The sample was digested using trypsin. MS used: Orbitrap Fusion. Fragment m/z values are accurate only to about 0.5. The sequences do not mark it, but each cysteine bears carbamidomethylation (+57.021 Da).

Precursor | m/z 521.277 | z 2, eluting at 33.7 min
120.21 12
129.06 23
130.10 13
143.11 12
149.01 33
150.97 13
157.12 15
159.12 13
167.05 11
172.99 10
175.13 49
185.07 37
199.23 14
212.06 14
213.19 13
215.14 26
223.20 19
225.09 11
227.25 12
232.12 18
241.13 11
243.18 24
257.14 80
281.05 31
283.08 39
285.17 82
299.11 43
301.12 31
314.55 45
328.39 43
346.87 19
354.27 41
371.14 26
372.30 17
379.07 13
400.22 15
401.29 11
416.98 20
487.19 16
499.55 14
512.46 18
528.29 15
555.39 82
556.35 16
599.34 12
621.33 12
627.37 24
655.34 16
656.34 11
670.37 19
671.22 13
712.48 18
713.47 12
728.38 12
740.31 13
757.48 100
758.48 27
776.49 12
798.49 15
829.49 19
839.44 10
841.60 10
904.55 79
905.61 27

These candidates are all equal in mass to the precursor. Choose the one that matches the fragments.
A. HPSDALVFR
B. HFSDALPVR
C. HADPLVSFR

Candidate B, HFSDALPVR. How many b and y ions match? 3 for A, 11 for B and 4 for C.

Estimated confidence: 0.99
Peak assignments: 175.13 y1+; 371.14 y3+; 555.39 y5+; 670.37 y6+; 757.48 y7+; 904.55 y8+; 285.17 b2+; 487.19 b4+; 157.12 y1-H2O+; 257.14 a2+; 354.27 b3-H2O+ or y3-NH3+; 512.46 p-H2O++; 120.21 immonium F; 556.35 y5+ M+1; 758.48 y7+ M+1; 905.61 y8+ M+1